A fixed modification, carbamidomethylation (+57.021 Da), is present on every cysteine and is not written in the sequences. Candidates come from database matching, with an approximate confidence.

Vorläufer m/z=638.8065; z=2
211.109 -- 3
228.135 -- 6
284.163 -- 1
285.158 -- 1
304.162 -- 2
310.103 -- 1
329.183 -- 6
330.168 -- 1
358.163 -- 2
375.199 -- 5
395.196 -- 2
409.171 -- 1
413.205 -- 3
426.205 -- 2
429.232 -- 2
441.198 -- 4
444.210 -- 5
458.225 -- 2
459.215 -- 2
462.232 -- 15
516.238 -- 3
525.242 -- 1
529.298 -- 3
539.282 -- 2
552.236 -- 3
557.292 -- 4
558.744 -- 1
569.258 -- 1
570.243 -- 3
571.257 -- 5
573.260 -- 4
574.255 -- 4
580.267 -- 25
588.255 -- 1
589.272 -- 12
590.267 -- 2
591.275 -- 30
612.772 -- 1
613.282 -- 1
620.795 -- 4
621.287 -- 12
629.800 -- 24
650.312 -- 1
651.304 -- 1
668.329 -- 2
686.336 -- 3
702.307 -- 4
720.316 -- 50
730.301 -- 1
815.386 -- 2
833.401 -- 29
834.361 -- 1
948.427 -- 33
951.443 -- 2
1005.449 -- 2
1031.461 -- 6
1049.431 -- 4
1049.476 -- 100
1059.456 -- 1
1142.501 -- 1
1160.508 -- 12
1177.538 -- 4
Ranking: {"VQTDLEESAER": "99%"}
Elemental formula: C51H85N15O23
Theoretical neutral mass: 1275.5943 Da
Precursor error: +3.3 ppm
Intensity explained: 85%
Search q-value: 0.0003
Precursor neutral mass: 1275.598 Da
Fragment annotation:
211.11 b2-NH3+
228.14 b2+
304.16 y2+
329.18 b3+
330.17 int(TDL)
358.16 int(DLE)
375.20 y3+
444.21 b4+
458.23 int(QTDL)
462.23 y4+
516.24 y9-H2O++
525.24 y9++
529.30 a5+
539.28 b5-H2O+
557.29 b5+
573.26 y5-H2O+
580.27 y10-H2O++
589.27 y10++
591.28 y5+
629.80 precursor-H2O++
668.33 b6-H2O+
686.34 b6+
702.31 y6-H2O+
720.32 y6+
815.39 b7+
833.40 y7+
948.43 y8+
1031.46 y9-H2O+
1049.48 y9+
1160.51 y10-NH3+
1177.54 y10+

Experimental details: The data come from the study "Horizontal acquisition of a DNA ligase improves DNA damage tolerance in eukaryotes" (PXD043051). Sample from Adineta vaga. Sample details: material: whole animal soluble protein extract. Proteins were cut into peptides with trypsin. Note that the instrument was timsTOF Pro.